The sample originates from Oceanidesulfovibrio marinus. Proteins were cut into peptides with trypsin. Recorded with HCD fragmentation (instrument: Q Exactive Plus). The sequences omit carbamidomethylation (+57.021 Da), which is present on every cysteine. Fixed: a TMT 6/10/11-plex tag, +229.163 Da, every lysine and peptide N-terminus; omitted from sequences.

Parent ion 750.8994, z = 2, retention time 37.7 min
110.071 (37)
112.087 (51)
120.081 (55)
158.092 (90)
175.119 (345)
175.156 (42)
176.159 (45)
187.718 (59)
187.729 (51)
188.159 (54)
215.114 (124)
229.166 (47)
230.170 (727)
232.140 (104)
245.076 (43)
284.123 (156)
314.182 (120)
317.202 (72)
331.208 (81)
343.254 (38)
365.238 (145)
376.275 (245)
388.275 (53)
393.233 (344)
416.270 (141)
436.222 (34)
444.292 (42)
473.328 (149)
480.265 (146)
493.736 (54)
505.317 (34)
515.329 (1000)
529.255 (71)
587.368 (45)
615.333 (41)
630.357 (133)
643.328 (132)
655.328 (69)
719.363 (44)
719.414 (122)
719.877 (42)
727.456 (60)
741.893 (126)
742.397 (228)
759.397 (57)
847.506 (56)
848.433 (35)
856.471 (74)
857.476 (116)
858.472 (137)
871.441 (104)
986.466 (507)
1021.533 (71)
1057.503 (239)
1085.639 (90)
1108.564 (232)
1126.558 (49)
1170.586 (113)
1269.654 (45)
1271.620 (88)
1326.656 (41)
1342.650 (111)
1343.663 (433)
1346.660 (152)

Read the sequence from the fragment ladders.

At charge 2+, a precursor m/z of 750.8994 gives a neutral mass of 1499.784 Da.

From a start of water plus a proton (19.018), the y ions read from the C-terminal end:
y1 175.119: +156.101 = R
y2 232.140: +57.021 = G
y3 331.208: +99.068 = V
y4 444.292: +113.084 = L/I
y5 515.329: +71.037 = A
y6 630.357: +115.028 = D
y7 759.397: +129.040 = E
y8 858.472: +99.075 = V
y9 1021.533: +163.061 = Y
y10 1108.564: +87.031 = S
Subtracting the last y ion from MH+: 392.23 = Y with the terminal +229.16

b series, read from the N-terminus, starting from a proton (1.007):
b1 393.233: +392.226 = Y with the terminal +229.16
b2 480.265: +87.032 = S
b3 643.328: +163.063 = Y
b4 742.397: +99.069 = V
b5 871.441: +129.044 = E
b6 986.466: +115.025 = D
b7 1057.503: +71.037 = A
b8 1170.586: +113.083 = L/I
b9 1269.654: +99.068 = V
What is left from the last b ion to MH+ less water: 213.13 = a gap that may be G + R, or N + V (this step gives no order)

Peptide match YSYVEDAIVGR; calc. mass 1499.782 Da. Note that the steps do not separate L from I.

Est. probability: 0.99
Matched peaks: imm(R-NH3) at 112.087; y1-NH3 at 158.092; y1 at 175.119; y2-NH3 at 215.114; whole tag at 230.170; y2 at 232.140; int ED at 245.076; y3-NH3 at 314.182; y3 at 331.208; a1 at 365.238; b1 at 393.233; y4 at 444.292; b2 at 480.265; y5 at 515.329; a3 at 615.333; y6 at 630.357; b3 at 643.328; precursor-H2O^2 at 741.893; b4 at 742.397; y7 at 759.397; y8 at 858.472; b5 at 871.441; b6 at 986.466; y9 at 1021.533; b7 at 1057.503; y10 at 1108.564; b8 at 1170.586; b9 at 1269.654